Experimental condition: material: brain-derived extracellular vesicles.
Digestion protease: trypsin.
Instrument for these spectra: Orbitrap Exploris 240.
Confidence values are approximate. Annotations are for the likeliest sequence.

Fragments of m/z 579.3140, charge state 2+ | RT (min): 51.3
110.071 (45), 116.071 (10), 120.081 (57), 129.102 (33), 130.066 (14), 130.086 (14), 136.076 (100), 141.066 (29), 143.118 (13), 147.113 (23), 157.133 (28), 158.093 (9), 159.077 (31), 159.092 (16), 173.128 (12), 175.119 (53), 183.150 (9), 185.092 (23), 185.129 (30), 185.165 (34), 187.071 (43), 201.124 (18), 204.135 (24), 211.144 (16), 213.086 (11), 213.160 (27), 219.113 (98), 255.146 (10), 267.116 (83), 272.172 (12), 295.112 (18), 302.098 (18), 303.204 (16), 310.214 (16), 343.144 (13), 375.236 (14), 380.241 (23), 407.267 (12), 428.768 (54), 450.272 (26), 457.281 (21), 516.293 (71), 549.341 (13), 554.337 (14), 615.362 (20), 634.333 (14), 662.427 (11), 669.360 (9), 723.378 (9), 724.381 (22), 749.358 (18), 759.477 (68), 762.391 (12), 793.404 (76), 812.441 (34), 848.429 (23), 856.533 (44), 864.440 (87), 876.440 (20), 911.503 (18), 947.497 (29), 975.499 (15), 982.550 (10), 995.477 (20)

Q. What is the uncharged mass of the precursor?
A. 1156.613 Da [(m/z − 1.00728) × 2].

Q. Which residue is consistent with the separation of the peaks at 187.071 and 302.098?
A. Measured gap 115.027 versus residue mass 115.027: a match to aspartate (D).

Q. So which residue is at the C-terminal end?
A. K (lysine).

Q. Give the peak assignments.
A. y1 +K 147.113; y2 +G 204.135; y3 +V 303.204; y4 +F 450.272; y5 +V 549.341; y6 +L 662.427; y7 +P 759.477; y7++ 380.241; y8 +P 856.533; y8++ 428.768; b2 +AD 187.071; b3 +D 302.098; y1-H2O 129.102; y1-NH3 130.086; a2 159.077; int. PLV 310.214; int. PPLV 407.267; int. PLVF 457.281; int. PPLVF 554.337; imm. F 120.081

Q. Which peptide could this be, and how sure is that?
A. ADDPPLVFVGK
Match probability: 0.99
Also possible: none

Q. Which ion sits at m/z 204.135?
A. The peak at m/z 204.135 is assigned to y2, which represents the last 2 residues (GK), charge 1+.

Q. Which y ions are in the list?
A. y1, y2, y3, y4, y5, y6, y7 and y8.

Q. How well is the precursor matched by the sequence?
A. That is an error of +0.5 ppm, since the calculated m/z is 579.3137.

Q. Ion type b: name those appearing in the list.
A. b2 and b3.